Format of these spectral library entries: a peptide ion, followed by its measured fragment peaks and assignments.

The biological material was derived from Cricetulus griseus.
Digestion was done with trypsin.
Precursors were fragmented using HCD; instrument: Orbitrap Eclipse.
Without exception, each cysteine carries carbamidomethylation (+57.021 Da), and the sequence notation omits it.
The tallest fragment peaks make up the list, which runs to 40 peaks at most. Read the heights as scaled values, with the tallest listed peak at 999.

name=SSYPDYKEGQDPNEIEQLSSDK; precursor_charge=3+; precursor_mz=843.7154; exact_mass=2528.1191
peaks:
181.62: 69
213.09: 77 (PD internal)
227.10: 142
242.15: 185 (QL internal)
320.12: 259 (b3-H2O)
341.15: 75 (QDP internal)
349.17: 81 (y3)
355.23: 94
376.15: 64 (YPD internal)
436.20: 200 (y4)
467.20: 72
489.18: 999
504.25: 75 (PDYK internal)
549.29: 109 (y5)
602.27: 254
603.27: 261
630.31: 249 (y11++)
677.35: 122 (y6)
677.82: 103
721.32: 72
725.67: 66
731.34: 168 (y19+++)
770.85: 69
806.39: 306 (y7)
818.37: 95
908.93: 79 (y16++)
919.47: 215 (y8)
933.40: 307
990.46: 148 (y17++)
1047.98: 70 (y18++)
1048.50: 142
1087.99: 119 (y19-NH3++)
1096.50: 758 (y19++)
1162.56: 65 (y10)
1178.54: 83
1258.58: 72
1259.61: 357 (y11)
1270.52: 134 (b11)
1374.64: 69 (y12)
1559.72: 77 (y14)
END
Reliability: 0.99